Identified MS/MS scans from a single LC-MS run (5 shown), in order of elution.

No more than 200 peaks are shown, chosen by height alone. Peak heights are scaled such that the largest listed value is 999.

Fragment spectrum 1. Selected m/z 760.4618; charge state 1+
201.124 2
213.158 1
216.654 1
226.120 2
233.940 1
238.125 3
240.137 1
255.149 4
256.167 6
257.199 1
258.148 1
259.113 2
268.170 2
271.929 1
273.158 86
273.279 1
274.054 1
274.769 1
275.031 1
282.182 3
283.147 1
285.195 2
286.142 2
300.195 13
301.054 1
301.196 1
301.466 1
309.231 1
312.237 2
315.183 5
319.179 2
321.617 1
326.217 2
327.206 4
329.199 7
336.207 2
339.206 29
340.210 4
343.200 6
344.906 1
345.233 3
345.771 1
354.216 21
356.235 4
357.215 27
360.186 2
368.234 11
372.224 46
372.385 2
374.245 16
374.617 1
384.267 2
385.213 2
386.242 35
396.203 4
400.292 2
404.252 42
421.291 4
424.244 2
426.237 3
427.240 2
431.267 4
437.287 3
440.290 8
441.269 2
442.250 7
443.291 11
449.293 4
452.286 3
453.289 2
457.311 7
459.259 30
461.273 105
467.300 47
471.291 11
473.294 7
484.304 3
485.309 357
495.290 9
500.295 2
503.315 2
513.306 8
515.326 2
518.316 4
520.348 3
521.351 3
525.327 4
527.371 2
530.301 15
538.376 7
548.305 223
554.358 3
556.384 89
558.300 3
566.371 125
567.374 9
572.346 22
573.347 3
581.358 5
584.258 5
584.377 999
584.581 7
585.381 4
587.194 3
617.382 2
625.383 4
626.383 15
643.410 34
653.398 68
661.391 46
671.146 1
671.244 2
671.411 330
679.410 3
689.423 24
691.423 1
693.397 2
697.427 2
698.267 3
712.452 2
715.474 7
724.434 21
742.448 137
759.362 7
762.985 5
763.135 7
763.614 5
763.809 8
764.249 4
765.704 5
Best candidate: VLSGKVSA
Probability correct: 99%
Matched intensity: 86%
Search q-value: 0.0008
Species: Homo sapiens
Marked peaks:
y4 404.252
y5 461.273
y6 548.305
y7 661.391
b2 213.158
b3 300.195
b4 357.215
b5 485.309
b6 584.377
b7 671.411
y3-H2O 258.148
y4-H2O 386.242
y6-H2O 530.301
b4-H2O 339.206
b5-H2O 467.300
b6-H2O 566.371
b7-H2O 653.398
a5 457.311
a6 556.384
a7 643.410
precursor-H2O 742.448
internal LS 201.124
internal SGK-H2O 255.149
internal SGK 273.158
internal GKV 285.195
internal SGKV 372.224
b3 13C 301.196
b4-H2O 13C 340.210
b6-H2O 13C 567.374
b6 13C 585.381

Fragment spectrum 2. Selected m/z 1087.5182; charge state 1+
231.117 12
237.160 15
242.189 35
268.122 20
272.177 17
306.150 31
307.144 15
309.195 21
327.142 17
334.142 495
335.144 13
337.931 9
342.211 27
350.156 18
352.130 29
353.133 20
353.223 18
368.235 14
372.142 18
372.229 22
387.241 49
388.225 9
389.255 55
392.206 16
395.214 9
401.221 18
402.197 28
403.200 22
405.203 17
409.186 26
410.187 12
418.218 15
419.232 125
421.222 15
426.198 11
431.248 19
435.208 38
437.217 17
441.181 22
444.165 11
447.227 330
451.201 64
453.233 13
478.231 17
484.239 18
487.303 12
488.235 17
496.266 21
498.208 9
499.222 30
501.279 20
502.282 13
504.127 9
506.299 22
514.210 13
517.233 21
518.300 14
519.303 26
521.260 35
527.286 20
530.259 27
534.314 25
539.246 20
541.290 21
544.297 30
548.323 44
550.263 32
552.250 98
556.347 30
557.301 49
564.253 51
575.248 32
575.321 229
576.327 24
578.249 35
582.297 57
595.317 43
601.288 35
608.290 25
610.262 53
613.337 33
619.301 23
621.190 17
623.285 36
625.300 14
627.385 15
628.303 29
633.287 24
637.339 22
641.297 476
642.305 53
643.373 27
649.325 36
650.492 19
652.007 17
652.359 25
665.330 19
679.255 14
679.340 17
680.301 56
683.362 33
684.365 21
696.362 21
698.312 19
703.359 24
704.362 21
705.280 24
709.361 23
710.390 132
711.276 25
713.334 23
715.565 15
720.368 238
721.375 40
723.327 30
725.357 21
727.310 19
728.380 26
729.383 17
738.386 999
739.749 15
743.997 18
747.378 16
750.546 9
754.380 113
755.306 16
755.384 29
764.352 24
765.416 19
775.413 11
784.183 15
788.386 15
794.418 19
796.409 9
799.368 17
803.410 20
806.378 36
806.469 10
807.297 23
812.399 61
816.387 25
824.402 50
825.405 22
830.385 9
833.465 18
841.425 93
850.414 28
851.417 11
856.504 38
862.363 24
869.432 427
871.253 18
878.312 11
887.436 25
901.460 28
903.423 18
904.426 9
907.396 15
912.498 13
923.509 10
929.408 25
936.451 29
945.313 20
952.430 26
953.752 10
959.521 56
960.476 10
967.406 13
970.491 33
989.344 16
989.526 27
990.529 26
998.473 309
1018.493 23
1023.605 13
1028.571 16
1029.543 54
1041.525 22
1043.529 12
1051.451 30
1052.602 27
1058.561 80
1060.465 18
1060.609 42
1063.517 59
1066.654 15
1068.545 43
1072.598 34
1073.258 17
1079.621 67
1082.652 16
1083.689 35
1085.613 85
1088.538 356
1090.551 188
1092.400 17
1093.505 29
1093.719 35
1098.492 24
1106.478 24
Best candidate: GEFLKYMEA
Probability correct: 99%
Matched intensity: 49%
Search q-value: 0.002
Species: Homo sapiens
Marked peaks:
y5 641.297
y6 754.380
y7 901.460
b3 334.142
b4 447.227
b5 575.321
b6 738.386
b7 869.432
b8 998.473
y5-H2O 623.285
b5-H2O 557.301
b6-H2O 720.368
a3 306.150
a4 419.232
a6 710.390
a7 841.425
internal LK 242.189
internal FLK 389.255
internal EFLK 518.300
internal KYME 552.250
b3 13C 335.144
b5 13C 576.327
y5 13C 642.305
b6-H2O 13C 721.375
y6 13C 755.384

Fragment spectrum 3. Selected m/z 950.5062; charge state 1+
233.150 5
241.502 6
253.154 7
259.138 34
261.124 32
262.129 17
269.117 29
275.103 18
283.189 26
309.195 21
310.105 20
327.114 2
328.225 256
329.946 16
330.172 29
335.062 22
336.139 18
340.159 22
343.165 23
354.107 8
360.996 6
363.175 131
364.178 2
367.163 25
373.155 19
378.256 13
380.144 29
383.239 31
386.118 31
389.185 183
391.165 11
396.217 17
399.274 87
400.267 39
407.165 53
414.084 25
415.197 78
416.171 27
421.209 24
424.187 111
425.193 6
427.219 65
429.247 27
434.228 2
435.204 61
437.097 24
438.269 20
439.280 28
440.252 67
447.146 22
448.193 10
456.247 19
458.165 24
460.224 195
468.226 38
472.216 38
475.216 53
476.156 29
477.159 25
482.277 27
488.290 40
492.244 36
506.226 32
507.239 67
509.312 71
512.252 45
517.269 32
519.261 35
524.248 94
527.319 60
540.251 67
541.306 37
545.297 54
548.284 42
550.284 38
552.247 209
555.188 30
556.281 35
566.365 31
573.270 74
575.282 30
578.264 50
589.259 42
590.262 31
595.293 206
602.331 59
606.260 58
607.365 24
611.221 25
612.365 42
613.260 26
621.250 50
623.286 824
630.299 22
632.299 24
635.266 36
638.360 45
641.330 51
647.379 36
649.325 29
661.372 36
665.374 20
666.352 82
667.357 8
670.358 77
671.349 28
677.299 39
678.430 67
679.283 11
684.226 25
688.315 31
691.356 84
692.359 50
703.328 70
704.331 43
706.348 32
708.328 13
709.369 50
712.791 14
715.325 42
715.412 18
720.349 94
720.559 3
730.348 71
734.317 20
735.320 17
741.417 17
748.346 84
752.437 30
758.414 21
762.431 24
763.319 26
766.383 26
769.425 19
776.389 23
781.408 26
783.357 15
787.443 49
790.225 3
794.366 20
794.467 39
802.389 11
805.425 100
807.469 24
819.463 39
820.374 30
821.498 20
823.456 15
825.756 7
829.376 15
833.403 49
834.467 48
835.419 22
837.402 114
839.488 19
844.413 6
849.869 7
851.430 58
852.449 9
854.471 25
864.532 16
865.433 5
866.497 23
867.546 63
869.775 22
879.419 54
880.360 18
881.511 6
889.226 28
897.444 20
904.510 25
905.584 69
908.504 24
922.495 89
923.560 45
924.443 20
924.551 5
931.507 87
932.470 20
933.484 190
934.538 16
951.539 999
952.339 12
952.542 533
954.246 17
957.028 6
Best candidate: YPYQAPLV
Probability correct: 99%
Matched intensity: 30%
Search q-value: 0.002
Species: Homo sapiens
Marked peaks:
y3 328.225
y5 527.319
y7 787.443
b2 261.124
b3 424.187
b4 552.247
b5 623.286
b6 720.349
b7 833.403
b5-NH3 606.260
b6-NH3 703.328
a4 524.248
a5 595.293
a7 805.425
precursor-H2O 932.470
precursor-NH3 933.484
internal PYQ 389.185
internal PYQA 460.224
internal PYQAPL 670.358
b3 13C 425.193
b6-NH3 13C 704.331

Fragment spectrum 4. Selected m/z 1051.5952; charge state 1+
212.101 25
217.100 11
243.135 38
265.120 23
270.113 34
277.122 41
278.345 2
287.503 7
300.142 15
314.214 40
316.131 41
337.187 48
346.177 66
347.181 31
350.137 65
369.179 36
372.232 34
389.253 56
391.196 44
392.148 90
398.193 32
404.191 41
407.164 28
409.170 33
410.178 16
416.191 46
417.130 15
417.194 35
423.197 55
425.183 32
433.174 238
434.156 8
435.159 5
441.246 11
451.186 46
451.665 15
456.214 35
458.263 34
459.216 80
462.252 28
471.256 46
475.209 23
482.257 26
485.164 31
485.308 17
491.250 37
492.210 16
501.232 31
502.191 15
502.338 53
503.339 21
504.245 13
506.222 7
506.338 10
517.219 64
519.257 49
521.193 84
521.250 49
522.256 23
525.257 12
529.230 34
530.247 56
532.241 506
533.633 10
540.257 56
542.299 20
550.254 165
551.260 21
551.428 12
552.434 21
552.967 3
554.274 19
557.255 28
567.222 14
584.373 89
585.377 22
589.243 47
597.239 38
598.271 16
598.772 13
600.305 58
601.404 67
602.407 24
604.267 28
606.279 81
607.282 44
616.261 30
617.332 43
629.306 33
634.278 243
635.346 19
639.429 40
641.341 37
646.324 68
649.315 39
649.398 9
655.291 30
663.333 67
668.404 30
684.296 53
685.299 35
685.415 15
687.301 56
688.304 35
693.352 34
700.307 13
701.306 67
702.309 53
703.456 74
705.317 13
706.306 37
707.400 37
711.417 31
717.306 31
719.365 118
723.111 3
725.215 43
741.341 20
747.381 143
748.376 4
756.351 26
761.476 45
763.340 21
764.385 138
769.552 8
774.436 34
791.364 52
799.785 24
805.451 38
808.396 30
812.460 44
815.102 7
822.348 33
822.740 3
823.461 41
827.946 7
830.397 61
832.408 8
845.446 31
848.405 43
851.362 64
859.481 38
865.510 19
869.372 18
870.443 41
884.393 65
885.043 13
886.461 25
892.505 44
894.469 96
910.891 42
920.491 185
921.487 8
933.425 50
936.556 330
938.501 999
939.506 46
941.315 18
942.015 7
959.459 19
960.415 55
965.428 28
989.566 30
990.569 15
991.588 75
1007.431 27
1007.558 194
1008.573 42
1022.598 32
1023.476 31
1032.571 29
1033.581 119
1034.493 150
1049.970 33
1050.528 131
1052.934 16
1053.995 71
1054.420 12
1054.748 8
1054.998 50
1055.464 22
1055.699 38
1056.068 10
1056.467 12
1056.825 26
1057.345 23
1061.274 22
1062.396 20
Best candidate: DAYTVLTRI
Probability correct: 99%
Matched intensity: 25%
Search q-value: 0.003
Species: Homo sapiens
Marked peaks:
y3 389.253
y4 502.338
y5 601.404
y7 865.510
y8 936.556
b3 350.137
b4 451.186
b5 550.254
b6 663.333
b7 764.385
b8 920.491
y4-NH3 485.308
b4-H2O 433.174
b5-H2O 532.241
a4 423.197
a5 522.256
a6 635.346
a8 892.505
precursor-H2O 1033.581
internal TVL 314.214
y4 13C 503.339
b5 13C 551.260
y5 13C 602.407
b8 13C 921.487

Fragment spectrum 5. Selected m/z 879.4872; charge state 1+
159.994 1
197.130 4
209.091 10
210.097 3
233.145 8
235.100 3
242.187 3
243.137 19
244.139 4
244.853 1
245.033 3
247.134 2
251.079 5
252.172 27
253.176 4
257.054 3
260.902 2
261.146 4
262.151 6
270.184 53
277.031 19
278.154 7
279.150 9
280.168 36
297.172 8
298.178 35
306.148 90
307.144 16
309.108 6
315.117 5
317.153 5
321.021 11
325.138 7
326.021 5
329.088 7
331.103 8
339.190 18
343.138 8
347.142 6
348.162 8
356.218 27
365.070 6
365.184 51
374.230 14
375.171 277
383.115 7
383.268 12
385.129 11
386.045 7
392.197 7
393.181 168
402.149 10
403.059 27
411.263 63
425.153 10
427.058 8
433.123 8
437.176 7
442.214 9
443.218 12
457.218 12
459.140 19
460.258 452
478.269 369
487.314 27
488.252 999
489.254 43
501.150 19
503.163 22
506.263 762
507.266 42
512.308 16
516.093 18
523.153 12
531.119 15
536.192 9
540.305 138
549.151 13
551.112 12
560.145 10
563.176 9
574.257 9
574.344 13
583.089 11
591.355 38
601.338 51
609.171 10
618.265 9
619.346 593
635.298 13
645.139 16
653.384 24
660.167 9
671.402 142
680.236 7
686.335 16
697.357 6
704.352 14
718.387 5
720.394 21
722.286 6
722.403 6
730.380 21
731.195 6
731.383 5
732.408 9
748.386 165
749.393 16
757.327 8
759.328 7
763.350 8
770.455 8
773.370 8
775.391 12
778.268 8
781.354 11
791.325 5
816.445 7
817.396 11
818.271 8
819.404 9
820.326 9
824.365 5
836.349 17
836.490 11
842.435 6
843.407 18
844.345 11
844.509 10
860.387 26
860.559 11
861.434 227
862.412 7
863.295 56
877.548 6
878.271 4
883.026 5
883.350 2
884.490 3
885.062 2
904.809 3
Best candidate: [Gln->pyro-Glu]-QPPSILEI
Probability correct: 99%
Matched intensity: 71%
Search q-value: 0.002
Species: Homo sapiens
Marked peaks:
y2 261.146
y3 374.230
y4 487.314
y5 574.344
y6 671.402
b2 209.091
b3 306.148
b4 393.181
b5 506.263
b6 619.346
b7 748.386
y2-H2O 243.137
y3-H2O 356.218
y6-H2O 653.384
b4-H2O 375.171
b5-H2O 488.252
b6-H2O 601.338
b7-H2O 730.380
a3 278.154
a4 365.184
a5 478.269
a6 591.355
a7 720.394
internal PSI-H2O 280.168
internal PSI 298.178
internal PSIL 411.263
internal PSILE 540.305
b2 13C 210.097
y2-H2O 13C 244.139
b5-H2O 13C 489.254
b5 13C 507.266
b7-H2O 13C 731.383
b7 13C 749.393

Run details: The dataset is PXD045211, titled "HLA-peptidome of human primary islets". The sample was taken from Homo sapiens. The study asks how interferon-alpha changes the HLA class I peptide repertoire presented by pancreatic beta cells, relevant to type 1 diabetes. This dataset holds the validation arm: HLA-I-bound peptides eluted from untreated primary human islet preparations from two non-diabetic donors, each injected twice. Sample details: material: pancreatic islets; clinical group: non-diabetic donor; treatment: none (untreated); extract: HLA class I-bound peptides (W6/32 immunoprecipitation). No protease step here; the peptides were measured undigested. Analysis was carried out on timsTOF SCP.